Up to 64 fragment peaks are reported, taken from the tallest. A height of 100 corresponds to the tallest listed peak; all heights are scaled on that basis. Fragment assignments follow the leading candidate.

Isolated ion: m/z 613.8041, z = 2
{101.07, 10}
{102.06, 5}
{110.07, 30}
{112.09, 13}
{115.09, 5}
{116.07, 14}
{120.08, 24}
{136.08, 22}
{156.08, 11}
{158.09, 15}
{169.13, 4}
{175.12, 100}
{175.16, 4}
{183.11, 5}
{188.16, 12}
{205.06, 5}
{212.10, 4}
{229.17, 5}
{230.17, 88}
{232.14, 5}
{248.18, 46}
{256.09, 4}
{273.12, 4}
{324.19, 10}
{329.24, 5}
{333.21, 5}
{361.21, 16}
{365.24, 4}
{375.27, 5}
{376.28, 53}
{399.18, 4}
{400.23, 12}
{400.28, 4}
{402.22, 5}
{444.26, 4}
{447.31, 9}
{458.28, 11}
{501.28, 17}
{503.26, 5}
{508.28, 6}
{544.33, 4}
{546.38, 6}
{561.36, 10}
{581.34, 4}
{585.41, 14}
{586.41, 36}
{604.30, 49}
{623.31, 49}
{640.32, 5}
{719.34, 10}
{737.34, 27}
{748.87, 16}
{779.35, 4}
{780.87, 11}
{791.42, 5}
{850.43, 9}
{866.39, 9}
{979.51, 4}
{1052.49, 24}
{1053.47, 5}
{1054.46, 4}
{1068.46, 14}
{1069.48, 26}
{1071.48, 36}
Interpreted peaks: 175.12: y1, 230.17: whole tag, 604.30: y5, 623.31: b3, 737.34: b4, 1052.49: b7, 120.08: imm(F), 361.21: b1, 158.09: y1-NH3, 112.09: imm(R-NH3), 719.34: y6, 850.43: b5, 866.39: y7, 508.28: b2, 333.21: a1, 273.12: y2-NH3
Potential peptides:
* [+229.1629]-MFDNLSDR [0.99]
Monoisotopic mass: 1225.5964 Da
Precursor error: -2.3 ppm
Share of listed intensity explained: 45%
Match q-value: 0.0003
From protein: Signal recognition particle protein (ffh, A0A3T1CJH3)
Protein positions: 1-8
Taxon: Qipengyuania flava

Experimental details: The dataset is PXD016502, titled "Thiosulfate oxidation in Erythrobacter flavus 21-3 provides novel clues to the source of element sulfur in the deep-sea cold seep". The sample is from Qipengyuania flava. Experimental condition: strain: 21-3; genome: CP032228; material: cells; genotype: wild type; medium: 2216E marine broth in artificial seawater. The protease here was trypsin. How were the spectra acquired? On Q Exactive Plus, using HCD.